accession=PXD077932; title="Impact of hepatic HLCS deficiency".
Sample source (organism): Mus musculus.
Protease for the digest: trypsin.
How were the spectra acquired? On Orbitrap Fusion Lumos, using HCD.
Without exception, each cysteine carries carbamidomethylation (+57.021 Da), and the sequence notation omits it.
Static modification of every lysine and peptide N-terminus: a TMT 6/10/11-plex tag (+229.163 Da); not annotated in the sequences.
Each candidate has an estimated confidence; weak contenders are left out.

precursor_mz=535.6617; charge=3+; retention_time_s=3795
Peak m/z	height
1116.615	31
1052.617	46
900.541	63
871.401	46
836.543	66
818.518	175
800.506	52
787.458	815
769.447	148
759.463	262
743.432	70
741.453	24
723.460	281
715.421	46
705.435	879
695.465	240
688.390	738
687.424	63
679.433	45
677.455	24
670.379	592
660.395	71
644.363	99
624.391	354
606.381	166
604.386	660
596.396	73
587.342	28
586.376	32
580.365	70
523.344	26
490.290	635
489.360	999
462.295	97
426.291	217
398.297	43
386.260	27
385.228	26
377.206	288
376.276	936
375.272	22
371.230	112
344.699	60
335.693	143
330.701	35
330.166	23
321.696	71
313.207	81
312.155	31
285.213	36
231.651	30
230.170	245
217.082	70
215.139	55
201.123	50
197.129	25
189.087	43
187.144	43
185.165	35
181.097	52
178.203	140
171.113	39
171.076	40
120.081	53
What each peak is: 376.276 y1, 489.360 y2, 604.386 y3, 705.435 y4, 818.518 y5, 377.206 b1, 490.290 b2, 587.342 b3, 688.390 b4, 787.458 b5, 900.541 b6, 1116.615 b8, 586.376 y3-H2O, 687.424 y4-H2O, 800.506 y5-H2O, 606.381 y9-NH3++, 426.291 b2-CH4SO, 523.344 b3-CH4SO, 624.391 b4-CH4SO, 670.379 b4-H2O, 723.460 b5-CH4SO, 769.447 b5-H2O, 836.543 b6-CH4SO, 1052.617 b8-CH4SO, 462.295 a2, 660.395 a4, 759.463 a5, 187.144 int. IT-CO, 189.087 int. TD-CO, 197.129 int. IT-H2O, 201.123 int. TV, 215.139 int. IT, 217.082 int. TD, 312.155 int. ITD-H2O, 330.166 int. ITD, 230.170 intact tag
Proposed peptide: M[+15.9949]LPTVITDIK
Posterior probability: 0.99
Could also be: none found
Modifications: oxidation on M1
Calculated mass: 1603.9625 Da
Precursor mass error: +0.5 ppm
Bonds covered: 9 of 9
Protein match: 2-aminomuconic semialdehyde dehydrogenase (Aldh8a1, Q8BH00)
Protein positions: 373-382
Observed mass: 1603.963 Da
Cleavage: one end was not made by the enzyme